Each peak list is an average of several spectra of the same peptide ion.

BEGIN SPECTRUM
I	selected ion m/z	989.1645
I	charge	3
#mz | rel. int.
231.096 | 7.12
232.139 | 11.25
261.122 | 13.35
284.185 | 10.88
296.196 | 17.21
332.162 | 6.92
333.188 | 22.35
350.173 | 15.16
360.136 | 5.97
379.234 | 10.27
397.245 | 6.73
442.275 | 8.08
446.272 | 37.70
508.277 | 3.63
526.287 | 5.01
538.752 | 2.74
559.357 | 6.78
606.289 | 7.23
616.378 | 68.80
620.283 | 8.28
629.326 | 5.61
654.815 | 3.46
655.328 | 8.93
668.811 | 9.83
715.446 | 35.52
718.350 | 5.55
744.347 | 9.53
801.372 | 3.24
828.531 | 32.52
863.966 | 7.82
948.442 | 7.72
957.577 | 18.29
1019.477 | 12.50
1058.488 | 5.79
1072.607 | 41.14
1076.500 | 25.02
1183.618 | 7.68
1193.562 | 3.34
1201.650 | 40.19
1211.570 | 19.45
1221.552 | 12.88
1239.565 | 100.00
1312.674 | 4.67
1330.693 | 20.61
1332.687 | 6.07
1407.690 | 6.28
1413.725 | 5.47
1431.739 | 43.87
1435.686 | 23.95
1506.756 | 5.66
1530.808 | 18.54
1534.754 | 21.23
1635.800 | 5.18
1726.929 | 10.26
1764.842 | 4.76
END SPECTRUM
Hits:
* ELTERN[Deamidated]GFAGYPVVTEEN[Deamidated]ELVGIITGR (prob. 0.99)
Molecular formula: C130H205N33O46 | Monoisotopic mass: 2964.4716 Da | Matched intensity: 90% | Protein match: Inosine-5'-monophosphate dehydrogenase (guaB, P0ADG7) | Location: 111-137 | Stretches of unproven order: E1-R5, G26-R27
Matched peaks:
| m/z | ion |
|---|---|
| 1239.565 | b11 |
| 616.378 | y6 |
| 1431.739 | y13 |
| 1072.607 | y10 |
| 1201.650 | y11 |
| 446.272 | y4 |
| 715.446 | y7 |
| 828.531 | y8 |
| 1076.500 | b10 |
| 1435.686 | b13 |
| 333.188 | y3 |
| 1534.754 | b14 |
| 1330.693 | y12 |
| 1211.570 | a11 |
| 1530.808 | y14 |
| 957.577 | y9 |
| 296.196 | int(PVV) |
| 261.122 | int(YP) |
| 1221.552 | b11-H2O |
| 1019.477 | b9 |
| 232.139 | y2 |
| 1726.929 | y16 |
| 668.811 | b12^2+ |
| 744.347 | b6 |
| 655.328 | int(PVVTEE) |
| 620.283 | b11^2+ |
| 863.966 | y16^2+ |
| 948.442 | b8 |
| 231.096 | int(TE) |
| 559.357 | y5 |
| 397.245 | int(PVVT) |
| 1407.690 | a13 |
| 360.136 | int(TEE) |
| 1058.488 | b10-H2O |
| 1506.756 | a14 |
| 629.326 | b5 |
| 718.350 | b13^2+ |
| 1413.725 | y13-H2O |
| 1635.800 | b15 |
| 526.287 | int(PVVTE) |
| 1764.842 | b16 |
| 1312.674 | y12-H2O |
| 801.372 | b7 |
| 538.752 | b10^2+ |

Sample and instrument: The sample derives from Escherichia coli. Precursor fragmentation: HCD.